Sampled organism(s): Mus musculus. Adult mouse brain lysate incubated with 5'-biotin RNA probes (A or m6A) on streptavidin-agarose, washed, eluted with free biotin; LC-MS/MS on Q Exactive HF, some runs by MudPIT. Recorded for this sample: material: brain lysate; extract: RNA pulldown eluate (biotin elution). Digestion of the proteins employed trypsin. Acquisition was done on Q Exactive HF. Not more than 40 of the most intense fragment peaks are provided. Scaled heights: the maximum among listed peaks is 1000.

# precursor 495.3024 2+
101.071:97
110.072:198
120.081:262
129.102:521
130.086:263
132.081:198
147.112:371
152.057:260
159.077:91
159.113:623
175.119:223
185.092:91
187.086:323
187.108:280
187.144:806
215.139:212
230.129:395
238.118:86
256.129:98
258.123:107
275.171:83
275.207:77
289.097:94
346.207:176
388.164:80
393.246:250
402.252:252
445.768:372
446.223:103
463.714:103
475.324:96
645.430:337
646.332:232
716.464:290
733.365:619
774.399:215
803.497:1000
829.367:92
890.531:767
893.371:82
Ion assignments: 129.102 y1-18, 130.086 y1-17, 147.112 y1, 159.077 int. SA, 159.113 a2, 187.108 b2, 256.129 b3-18, 275.207 y2, 393.246 y8-18(2+), 402.252 y8(2+), 445.768 y9(2+), 475.324 y4, 645.430 y6, 716.464 y7, 803.497 y8, 890.531 y9
Leading candidate: VSSAGLSLKK (very high)
Molecular formula: C43H80N12O14 | Theoretical neutral mass: 988.5917 Da | Error: -1.5 ppm | Share of listed intensity explained: 53% | Bonds covered: 7 of 9 | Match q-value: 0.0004 | Taxon: Mus musculus | Observed mass: 988.590 Da | Stretches of unproven order: G5-L6, S7-L8